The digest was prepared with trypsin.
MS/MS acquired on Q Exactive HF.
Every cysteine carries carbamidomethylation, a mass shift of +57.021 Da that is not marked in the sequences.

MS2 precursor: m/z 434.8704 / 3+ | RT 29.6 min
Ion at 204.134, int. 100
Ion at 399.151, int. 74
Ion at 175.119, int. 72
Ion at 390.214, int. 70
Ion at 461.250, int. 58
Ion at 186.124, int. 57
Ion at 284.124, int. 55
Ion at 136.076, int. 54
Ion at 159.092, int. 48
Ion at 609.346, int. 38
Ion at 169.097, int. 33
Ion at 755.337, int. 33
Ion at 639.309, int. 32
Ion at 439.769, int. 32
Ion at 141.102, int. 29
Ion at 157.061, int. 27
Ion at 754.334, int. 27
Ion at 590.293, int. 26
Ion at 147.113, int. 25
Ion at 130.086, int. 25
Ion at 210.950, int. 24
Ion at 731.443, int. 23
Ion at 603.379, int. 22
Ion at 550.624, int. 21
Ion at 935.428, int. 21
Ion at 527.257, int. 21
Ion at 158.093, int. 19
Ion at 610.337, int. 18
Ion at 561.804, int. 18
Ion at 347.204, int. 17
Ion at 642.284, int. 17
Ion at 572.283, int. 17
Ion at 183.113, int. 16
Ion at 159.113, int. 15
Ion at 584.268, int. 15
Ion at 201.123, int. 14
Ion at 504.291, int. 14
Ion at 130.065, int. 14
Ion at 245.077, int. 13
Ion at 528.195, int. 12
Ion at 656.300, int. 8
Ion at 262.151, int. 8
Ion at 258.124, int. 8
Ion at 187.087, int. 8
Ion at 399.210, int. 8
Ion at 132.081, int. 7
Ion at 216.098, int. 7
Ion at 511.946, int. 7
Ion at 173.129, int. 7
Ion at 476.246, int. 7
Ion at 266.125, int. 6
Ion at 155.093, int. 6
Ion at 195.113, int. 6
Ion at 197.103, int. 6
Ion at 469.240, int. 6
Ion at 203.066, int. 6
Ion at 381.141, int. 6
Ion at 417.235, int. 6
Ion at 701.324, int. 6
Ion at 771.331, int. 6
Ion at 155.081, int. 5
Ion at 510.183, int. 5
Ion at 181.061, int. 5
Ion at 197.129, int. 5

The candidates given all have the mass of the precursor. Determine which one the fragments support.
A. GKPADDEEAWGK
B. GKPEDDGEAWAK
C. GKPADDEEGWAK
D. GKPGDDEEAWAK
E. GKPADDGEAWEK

GKPADDEEAWGK (A).

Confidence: 99%
Assigned peaks:
  147.113 y1
  204.134 y2
  390.214 y3
  461.250 y4
  590.293 y5
  186.124 b2
  469.240 b5
  584.268 b6
  130.086 y1-NH3
  572.283 y5-H2O
  701.324 y6-H2O
  169.097 b2-NH3
  284.124 b6-NH3^2
  399.151 int. PADD
  528.195 int. PADDE
  159.092 imm. W